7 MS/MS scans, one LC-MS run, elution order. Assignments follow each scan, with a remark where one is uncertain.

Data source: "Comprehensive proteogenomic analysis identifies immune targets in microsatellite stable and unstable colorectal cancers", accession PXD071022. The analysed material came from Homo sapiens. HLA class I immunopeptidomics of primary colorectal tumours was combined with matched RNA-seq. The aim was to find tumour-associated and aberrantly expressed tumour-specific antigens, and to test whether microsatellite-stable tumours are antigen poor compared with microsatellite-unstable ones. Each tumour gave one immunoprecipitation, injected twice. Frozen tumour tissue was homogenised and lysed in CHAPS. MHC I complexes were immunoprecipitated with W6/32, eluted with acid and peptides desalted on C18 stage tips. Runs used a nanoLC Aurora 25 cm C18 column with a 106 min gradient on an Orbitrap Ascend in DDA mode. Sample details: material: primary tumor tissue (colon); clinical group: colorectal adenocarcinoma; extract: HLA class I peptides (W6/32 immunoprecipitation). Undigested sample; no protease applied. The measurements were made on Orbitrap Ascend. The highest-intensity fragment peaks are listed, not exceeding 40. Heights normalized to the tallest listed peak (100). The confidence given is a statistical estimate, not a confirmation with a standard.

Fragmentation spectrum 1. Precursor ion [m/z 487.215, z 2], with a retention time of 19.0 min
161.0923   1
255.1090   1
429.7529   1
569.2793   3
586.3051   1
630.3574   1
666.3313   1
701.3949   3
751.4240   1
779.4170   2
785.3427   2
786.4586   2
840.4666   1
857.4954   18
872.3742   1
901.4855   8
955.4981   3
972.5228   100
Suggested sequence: TSDQEGHSL (90%)
Ions assigned: a2 = 161.0923; y7 = 785.3427; y8 = 872.3742
Likely also present: DRASRPLSA [z=2] - b5 = 586.3051; y6 = 630.3574; y7 = 701.3949; y8 = 857.4954

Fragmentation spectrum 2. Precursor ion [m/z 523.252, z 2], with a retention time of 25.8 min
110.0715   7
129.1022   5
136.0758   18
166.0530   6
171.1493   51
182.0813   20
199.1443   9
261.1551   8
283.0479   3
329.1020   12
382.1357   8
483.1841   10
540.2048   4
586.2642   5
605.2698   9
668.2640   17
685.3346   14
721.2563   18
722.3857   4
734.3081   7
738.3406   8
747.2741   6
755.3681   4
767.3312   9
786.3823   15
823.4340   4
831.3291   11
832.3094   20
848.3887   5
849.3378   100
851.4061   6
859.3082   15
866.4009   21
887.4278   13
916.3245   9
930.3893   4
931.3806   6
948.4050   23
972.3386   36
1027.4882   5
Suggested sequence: SATTVRYTM[+15.9949] (90%)
Ions assigned: immonium Y = 136.0758; y1 = 166.0530; y4 = 586.2642; y5 = 685.3346; y6-CH4SO = 722.3857; y6 = 786.3823; y7-CH4SO = 823.4340; y7 = 887.4278
Likely also present: VVDEHTGQY [z=2] - y1 = 182.0813; b2 = 199.1443; y5 = 605.2698; y6 = 734.3081; b7 = 738.3406; y7 = 849.3378; b8 = 866.4009; y8 = 948.4050

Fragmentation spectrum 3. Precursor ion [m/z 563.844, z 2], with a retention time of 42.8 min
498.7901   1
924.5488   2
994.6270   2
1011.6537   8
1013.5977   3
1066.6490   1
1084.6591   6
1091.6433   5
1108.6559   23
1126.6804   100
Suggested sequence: DNIRRLRAL (90%)
Ions assigned: b7 = 924.5488; y8-NH3 = 994.6270; y8 = 1011.6537; p = 1126.6804

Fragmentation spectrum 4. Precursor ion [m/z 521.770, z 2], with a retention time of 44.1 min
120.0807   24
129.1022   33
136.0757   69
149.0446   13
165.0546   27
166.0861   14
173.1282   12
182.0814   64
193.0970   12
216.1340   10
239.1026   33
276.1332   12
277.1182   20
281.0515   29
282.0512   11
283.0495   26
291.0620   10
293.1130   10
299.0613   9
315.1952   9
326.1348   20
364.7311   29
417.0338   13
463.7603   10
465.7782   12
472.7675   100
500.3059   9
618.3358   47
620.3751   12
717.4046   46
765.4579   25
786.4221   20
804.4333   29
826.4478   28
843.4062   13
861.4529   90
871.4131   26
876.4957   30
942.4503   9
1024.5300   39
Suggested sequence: AKRFDVSGY (99%)
Ions assigned: immonium F = 120.0807; immonium Y = 136.0757; y1 = 182.0814; y2 = 239.1026; y3 = 326.1348; b5 = 618.3358; b6 = 717.4046; b7-H2O = 786.4221; b7 = 804.4333; y7 = 843.4062; b8 = 861.4529

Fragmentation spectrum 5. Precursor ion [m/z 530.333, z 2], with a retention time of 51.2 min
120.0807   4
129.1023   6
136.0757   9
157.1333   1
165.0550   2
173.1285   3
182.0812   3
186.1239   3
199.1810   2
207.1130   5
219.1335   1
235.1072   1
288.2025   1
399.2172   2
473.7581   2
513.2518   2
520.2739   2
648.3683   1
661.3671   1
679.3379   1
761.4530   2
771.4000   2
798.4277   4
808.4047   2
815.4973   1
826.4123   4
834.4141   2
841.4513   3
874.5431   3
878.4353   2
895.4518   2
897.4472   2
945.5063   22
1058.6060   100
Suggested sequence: GKIIKPLQY (80%); or KGLKIPQLY (10%)
More than one sequence is compatible with the scan.
Ions assigned (best match): immonium Y = 136.0757; y1 = 182.0812; b2 = 186.1239; y4 = 520.2739; y5 = 648.3683; y6 = 761.4530; y7 = 874.5431

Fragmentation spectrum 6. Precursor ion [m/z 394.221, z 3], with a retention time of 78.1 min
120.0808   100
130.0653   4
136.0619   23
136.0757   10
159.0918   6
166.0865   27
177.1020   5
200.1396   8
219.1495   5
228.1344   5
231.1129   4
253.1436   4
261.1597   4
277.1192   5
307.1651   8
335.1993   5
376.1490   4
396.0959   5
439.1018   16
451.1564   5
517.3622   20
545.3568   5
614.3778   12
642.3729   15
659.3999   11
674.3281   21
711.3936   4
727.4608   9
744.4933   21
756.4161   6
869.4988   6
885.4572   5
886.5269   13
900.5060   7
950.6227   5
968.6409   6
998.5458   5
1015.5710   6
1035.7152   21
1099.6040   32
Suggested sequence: RKFINLNEF (99%)
Ions assigned: immonium F = 120.0808; y1 = 166.0865; y2-H2O = 277.1192; a4 = 517.3622; b4 = 545.3568; b5-NH3 = 642.3729; b5 = 659.3999; b7-NH3 = 869.4988; b7 = 886.5269; b8-NH3 = 998.5458; b8 = 1015.5710

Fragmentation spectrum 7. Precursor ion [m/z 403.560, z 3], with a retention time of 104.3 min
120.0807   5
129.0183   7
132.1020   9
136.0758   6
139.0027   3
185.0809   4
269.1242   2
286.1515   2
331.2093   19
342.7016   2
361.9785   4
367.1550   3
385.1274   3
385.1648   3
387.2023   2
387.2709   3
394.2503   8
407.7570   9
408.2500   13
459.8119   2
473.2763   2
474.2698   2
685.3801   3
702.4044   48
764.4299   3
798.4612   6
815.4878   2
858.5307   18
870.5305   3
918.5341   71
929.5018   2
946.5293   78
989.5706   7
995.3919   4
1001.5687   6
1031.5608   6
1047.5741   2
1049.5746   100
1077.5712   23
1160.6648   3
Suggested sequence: ERFLRIMML (99%)
Ions assigned: immonium F = 120.0807; y1 = 132.1020; b2-NH3 = 269.1242; b2 = 286.1515; b5-H2O²⁺ = 342.7016; b6²⁺ = 408.2500; b5-NH3 = 685.3801; b5 = 702.4044; b6-NH3 = 798.4612; b6 = 815.4878; a7 = 918.5341; b7-NH3 = 929.5018; b7 = 946.5293; a8 = 1049.5746; b8 = 1077.5712